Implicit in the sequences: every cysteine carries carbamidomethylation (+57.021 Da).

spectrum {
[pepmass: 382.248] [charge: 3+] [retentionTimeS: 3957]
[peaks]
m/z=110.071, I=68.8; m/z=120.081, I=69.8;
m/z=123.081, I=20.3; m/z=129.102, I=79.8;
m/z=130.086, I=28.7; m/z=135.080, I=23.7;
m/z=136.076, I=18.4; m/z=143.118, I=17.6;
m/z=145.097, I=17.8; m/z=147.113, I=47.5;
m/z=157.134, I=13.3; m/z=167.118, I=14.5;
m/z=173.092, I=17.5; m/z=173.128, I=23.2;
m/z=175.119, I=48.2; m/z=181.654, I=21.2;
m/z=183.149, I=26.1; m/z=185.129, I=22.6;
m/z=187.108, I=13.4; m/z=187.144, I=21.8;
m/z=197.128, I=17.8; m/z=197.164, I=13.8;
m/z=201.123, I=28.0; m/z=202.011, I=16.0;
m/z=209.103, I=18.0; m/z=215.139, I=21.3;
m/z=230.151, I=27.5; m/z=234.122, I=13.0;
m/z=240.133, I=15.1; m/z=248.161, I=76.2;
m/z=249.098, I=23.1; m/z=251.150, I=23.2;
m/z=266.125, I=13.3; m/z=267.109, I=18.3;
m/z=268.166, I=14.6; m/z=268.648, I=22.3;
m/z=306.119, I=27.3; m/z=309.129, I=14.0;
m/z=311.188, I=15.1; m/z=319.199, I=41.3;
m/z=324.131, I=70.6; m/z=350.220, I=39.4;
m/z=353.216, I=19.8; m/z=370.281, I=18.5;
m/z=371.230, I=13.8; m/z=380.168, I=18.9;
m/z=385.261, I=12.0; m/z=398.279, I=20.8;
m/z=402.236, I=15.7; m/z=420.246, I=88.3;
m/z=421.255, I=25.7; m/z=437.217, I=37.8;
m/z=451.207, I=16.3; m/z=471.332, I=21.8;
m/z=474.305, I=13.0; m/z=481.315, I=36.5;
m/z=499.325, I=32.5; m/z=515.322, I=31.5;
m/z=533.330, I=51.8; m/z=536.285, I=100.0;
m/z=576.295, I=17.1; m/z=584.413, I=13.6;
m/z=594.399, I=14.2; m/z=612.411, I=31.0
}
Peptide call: KLGVTILTATK 0.99
Modified residues: none
Monoisotopic mass: 1143.7227 Da
Share of listed intensity explained: 38%
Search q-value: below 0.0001
Protein match: Dihydrolipoyl dehydrogenase (lpdC, P9WHH9)
Position in protein: 224-234
Measured neutral mass: 1143.722 Da
Order not shown by the fragments: K1-V4
Ions assigned: 129.102 [y1-H2O] | 130.086 [y1-NH3] | 147.113 [y1] | 230.151 [y2-H2O] | 248.161 [y2] | 319.199 [y3] | 370.281 [a4] | 371.230 [int. LGVT] | 398.279 [b4] | 402.236 [y4-H2O] | 420.246 [y4] | 471.332 [a5] | 481.315 [b5-H2O] | 499.325 [b5] | 515.322 [y5-H2O] | 533.330 [y5] | 584.413 [a6] | 594.399 [b6-H2O] | 612.411 [b6]

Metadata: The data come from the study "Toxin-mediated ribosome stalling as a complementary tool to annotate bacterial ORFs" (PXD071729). The sample is from Mycobacterium tuberculosis H37Rv. Proteins were subjected to digestion with trypsin. Measurements were performed with Orbitrap Eclipse as the instrument.